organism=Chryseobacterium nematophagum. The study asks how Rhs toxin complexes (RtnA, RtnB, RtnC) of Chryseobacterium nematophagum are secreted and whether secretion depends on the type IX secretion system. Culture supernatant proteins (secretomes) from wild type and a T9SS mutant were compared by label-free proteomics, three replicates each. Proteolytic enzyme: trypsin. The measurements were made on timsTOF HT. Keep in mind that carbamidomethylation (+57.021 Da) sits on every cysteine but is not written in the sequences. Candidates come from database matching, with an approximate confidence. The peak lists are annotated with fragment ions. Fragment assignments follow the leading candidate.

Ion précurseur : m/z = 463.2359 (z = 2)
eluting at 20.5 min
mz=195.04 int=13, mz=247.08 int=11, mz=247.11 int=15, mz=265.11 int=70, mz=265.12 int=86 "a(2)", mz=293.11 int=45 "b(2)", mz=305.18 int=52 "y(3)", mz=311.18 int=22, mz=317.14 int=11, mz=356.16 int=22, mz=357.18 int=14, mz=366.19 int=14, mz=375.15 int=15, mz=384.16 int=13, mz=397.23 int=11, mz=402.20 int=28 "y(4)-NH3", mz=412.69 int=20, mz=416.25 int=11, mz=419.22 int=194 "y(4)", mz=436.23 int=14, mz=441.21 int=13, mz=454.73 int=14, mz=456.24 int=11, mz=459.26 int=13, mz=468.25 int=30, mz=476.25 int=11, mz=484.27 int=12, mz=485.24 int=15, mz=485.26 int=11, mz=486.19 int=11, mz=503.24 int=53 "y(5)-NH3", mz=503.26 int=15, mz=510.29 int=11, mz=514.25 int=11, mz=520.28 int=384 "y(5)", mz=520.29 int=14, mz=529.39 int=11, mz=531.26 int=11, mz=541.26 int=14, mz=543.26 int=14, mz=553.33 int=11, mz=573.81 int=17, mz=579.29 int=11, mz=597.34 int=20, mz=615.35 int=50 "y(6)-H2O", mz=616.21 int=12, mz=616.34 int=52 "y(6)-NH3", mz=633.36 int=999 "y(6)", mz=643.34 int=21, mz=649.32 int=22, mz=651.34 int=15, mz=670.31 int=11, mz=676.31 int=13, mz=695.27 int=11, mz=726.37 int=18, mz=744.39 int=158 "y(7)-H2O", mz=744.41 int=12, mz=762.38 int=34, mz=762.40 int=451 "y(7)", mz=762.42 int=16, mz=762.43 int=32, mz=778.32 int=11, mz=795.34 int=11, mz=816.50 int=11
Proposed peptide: YEITNTGK (99%)
Formula: C40H64N10O15; Monoisotopic mass: 924.4553 Da; Precursor error: +2.1 ppm; Intensity explained: 76%; Cleavages seen: 5 of 7; Source protein: DUF1573 domain-containing protein (D1632_17555, A0A3M7L889); Measured neutral mass: 924.457 Da; Order not fixed by the main ion series: T6-K8